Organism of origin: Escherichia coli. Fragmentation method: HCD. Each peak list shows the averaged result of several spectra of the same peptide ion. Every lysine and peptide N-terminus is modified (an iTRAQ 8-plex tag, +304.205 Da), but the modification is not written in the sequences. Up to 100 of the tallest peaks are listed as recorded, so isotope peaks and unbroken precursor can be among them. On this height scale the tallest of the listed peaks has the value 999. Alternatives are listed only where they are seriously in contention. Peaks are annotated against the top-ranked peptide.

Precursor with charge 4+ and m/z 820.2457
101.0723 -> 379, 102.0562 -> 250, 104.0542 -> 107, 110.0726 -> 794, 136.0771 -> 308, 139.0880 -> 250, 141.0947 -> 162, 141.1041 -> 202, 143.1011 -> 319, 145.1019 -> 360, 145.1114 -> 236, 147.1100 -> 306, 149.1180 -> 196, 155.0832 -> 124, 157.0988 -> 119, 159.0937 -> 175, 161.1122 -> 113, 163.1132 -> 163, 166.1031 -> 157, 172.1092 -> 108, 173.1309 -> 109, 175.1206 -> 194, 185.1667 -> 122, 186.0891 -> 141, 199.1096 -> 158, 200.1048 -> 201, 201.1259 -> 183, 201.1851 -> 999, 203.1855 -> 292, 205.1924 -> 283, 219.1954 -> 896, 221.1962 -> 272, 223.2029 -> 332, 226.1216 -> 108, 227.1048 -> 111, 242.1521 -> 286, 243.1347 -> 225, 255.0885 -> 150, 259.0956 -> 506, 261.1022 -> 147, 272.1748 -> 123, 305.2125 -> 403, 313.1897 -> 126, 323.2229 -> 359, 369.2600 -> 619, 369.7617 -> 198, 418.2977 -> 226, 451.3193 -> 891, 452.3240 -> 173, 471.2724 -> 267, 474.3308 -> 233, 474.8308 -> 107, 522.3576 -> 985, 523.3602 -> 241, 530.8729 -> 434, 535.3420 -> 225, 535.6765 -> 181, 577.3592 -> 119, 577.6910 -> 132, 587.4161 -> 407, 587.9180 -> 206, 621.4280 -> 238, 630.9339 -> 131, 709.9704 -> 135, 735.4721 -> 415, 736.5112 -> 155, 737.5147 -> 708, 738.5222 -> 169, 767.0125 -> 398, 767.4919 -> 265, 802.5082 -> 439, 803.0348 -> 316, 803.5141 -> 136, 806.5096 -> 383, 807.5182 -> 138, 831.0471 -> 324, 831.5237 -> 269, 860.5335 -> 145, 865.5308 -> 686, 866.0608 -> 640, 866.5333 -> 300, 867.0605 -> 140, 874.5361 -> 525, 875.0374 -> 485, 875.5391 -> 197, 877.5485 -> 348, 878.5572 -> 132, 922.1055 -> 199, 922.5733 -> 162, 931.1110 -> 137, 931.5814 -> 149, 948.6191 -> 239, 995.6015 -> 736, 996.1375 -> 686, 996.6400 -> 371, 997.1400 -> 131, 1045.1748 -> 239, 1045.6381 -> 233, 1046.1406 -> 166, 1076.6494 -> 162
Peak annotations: y2 (522.3576), y1 (451.3193), b14 2+ (995.6015), b1 (737.5147), b12-H2O 2+ (865.5308), b1 2+ (369.2600), b12 2+ (874.5361), b12 2+ M+1 (875.0374), b10 2+ (802.5082), b4 2+ (530.8729), y4 (735.4721), b5 2+ (587.4161), cleaved tag (305.2125), y5 (806.5096), imm Q (101.0723), y6 (877.5485), imm E (102.0562), y2 M+1 (523.3602), y3 (621.4280), b3 2+ (474.3308), b5 2+ M+1 (587.9180), b1 2+ M+1 (369.7617), b12 2+ M+2 (875.5391), y1 M+1 (452.3240), b1 M+1 (738.5222), b13-NH3 2+ (922.5733), y8 (1076.6494), y6-NH3 (860.5335), y5 M+1 (807.5182), b8 2+ (709.9704), y6 M+1 (878.5572), b6 2+ (630.9339), IQA internal (313.1897), b3 2+ M+1 (474.8308)
Proposed peptides: {"KPLIISGTNAGSLEVIQAAANVAK": 0.99}
PTMs: only the fixed ones
Calculated mass: 3276.9537 Da
Organism: Escherichia coli
Residues the ladder does not order: P2-L3, G7-T8, N9-A10, G11-S12, L13-E14, V15-I16, Q17-A18